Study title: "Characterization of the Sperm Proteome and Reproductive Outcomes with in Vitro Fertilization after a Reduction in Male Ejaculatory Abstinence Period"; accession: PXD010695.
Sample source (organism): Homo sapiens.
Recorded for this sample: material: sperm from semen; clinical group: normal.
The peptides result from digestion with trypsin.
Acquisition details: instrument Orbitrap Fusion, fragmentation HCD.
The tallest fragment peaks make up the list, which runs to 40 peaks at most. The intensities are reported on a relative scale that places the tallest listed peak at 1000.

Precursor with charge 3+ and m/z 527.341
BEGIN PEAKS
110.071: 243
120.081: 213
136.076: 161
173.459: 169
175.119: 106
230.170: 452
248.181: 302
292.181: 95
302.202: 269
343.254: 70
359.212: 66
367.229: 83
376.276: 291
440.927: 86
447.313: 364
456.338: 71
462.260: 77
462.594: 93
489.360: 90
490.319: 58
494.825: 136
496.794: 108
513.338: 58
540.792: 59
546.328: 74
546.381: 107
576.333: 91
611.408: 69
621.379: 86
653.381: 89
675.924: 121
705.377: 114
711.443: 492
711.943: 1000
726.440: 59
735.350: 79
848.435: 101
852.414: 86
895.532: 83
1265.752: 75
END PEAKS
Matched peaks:
120.081  immonium F
230.170  cleaved tag
359.212  b1
376.276  y1
489.360  y2
496.794  b4^2
546.328  b5^2
611.408  y6^2
Leading candidate: (tmt)-EFK(tmt)EVLK(tmt) (probable, 90%)
Intensity explained: 21%
Cleavages seen: 4 of 6
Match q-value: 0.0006
Source protein: Ubiquitin-conjugating enzyme E2 K (UBE2K, P61086)
Protein positions: 12-18
Organism: Homo sapiens